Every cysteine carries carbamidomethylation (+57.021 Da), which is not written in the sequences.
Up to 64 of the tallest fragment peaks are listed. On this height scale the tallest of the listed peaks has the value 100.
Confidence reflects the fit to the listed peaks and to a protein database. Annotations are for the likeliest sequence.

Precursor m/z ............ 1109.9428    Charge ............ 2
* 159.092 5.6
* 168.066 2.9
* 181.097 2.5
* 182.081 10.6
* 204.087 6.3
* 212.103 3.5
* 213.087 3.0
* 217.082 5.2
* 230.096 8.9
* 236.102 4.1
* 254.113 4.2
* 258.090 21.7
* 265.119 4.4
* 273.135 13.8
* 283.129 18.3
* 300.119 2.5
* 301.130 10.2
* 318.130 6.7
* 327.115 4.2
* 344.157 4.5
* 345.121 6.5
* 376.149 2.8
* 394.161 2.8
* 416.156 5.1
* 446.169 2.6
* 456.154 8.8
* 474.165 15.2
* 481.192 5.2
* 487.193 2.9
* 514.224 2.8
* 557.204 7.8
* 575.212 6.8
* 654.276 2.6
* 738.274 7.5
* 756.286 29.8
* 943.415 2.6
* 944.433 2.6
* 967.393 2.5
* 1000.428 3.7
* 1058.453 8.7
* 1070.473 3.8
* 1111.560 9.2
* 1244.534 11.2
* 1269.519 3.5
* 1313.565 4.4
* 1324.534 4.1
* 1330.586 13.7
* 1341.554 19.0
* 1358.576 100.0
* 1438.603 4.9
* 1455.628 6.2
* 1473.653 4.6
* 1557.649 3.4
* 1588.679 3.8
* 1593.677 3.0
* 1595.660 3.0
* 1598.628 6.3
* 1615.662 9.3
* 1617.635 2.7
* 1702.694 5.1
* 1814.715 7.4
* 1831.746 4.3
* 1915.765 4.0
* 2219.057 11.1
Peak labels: [(1915.77, "y18"), (1595.66, "y15-NH3")]
Best candidate: SSEESSSDSGSSDSEEERATR
Conf.: 60%
Next best: other (40%)
Measured neutral mass: 2217.871 Da

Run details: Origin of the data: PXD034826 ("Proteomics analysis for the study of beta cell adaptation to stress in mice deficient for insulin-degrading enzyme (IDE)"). This sample is of Mus musculus origin. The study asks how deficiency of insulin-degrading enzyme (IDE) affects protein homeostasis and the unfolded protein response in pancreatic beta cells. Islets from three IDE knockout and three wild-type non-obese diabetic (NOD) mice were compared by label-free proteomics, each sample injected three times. Conditions of this sample: strain: NOD; material: pancreatic islets. The peptides come from proteins digested with trypsin. Instrument for these spectra: timsTOF. Charge deconvolution was applied to those fragments whose charge was readable.